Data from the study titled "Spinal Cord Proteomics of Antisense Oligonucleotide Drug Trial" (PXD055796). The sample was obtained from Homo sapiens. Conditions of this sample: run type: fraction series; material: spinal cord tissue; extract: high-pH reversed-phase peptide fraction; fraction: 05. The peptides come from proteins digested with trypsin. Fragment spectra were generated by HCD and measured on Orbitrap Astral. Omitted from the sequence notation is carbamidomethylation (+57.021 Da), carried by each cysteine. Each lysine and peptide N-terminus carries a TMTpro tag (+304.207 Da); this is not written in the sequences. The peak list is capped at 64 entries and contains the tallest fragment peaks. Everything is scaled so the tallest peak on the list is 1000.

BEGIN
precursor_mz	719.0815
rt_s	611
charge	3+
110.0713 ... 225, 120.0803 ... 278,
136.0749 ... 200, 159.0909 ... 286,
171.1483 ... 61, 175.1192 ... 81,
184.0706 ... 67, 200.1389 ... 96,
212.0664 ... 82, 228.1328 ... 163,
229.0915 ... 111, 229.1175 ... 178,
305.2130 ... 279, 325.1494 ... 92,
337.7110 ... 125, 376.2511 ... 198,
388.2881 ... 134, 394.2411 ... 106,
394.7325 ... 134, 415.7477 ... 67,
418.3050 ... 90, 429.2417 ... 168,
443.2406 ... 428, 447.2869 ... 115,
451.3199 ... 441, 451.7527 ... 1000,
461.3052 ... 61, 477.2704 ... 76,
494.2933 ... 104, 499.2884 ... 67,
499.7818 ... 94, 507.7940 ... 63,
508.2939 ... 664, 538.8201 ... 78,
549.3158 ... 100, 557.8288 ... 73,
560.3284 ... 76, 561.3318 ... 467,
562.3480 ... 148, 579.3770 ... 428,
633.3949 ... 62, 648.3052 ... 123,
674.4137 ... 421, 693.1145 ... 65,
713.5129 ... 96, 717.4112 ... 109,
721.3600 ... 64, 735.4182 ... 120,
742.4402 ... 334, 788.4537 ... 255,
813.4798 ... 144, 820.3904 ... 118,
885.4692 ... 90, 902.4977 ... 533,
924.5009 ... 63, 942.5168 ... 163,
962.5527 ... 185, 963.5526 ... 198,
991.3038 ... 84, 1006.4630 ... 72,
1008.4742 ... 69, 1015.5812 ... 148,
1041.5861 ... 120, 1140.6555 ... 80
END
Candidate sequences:
  AANLNNLVVEAYQK [99%]
Elemental formula: C84[13C]14H161N21[15N]4O28 | Share of listed intensity explained: 41% | Cleavages seen: 13 of 13 | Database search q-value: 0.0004 | Protein: Integrin beta-8 (ITGB8, P26012) | Protein positions: 370-383 | Taxon: Homo sapiens | Measured neutral mass: 2154.223 Da | Residues the ladder does not order: none
Marked peaks:
  902.50 b6
  561.33 b3
  451.32 y1
  579.38 y2
  674.41 b4
  742.44 y3
  305.21 tag ion
  788.45 b5
  136.07 imm(Y)
  376.25 b1
  942.52 y5
  1015.58 b7
  562.35 y2-NH3
  813.48 y4
  1041.59 y6
  447.29 b2
  885.47 b6-NH3
  1140.66 y7
  924.50 y5-H2O